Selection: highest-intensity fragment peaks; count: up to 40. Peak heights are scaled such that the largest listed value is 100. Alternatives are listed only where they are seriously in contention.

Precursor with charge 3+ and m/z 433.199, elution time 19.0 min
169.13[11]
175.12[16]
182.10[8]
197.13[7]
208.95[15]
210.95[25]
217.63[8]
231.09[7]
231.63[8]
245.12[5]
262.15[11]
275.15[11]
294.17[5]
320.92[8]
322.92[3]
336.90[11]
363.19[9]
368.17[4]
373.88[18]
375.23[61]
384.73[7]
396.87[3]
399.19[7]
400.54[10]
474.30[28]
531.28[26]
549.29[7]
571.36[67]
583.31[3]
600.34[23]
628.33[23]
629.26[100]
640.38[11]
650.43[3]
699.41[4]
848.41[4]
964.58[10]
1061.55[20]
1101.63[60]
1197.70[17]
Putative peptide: HRS[Phospho]VS[Phospho]PVISR 0.99
Chemical formula: C48H86N18O20P2
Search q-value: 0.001
Neutral mass: 1296.575 Da
Ion assignments:
169.13 int PV-CO
175.12 y1
182.10 b3-H3PO4 2+
197.13 int PV
231.09 b3 2+
231.63 b4-H3PO4 2+
245.12 y2-NH3
262.15 y2
294.17 b2
363.19 b3-H3PO4
375.23 y3
400.54 p-H3PO4 3+
474.30 y4
571.36 y5
629.26 b5-H3PO4
640.38 y6-H3PO4

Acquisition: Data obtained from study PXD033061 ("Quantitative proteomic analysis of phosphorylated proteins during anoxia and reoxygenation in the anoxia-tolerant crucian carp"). Sample source (organism): Carassius carassius. Protein digestion was performed with trypsin. MS/MS acquired on Q Exactive.